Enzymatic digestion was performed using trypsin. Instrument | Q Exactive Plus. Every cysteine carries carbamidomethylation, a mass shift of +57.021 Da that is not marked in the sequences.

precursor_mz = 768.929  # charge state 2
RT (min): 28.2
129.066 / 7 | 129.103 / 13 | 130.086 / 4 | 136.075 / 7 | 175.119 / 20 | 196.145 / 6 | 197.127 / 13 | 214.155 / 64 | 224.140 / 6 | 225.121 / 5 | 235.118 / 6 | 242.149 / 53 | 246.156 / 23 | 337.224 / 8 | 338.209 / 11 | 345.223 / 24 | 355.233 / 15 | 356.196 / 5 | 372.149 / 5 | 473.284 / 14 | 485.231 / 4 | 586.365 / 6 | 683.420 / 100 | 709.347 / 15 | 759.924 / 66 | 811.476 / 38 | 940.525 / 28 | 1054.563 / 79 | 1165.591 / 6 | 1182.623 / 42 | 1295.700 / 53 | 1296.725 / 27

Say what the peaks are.
y1: 175.119
a2: 214.155
b2-H2O: 224.140
b2-NH3: 225.121
b2: 242.149
y2: 246.156
b3-H2O: 337.224
b3-NH3: 338.209
y3: 345.223
b3: 355.233
int. QNE: 372.149
y4: 473.284
int. LQNE: 485.231
y5: 586.365
y6: 683.420
b6-NH3: 709.347
precursor-H2O^2+: 759.924
y7: 811.476
y8: 940.525
y9: 1054.563
y10-NH3: 1165.591
y10: 1182.623
y11: 1295.700

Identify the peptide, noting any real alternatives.
QILQNEQPLQVAR
Confidence: 99%

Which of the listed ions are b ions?
b2 and b3.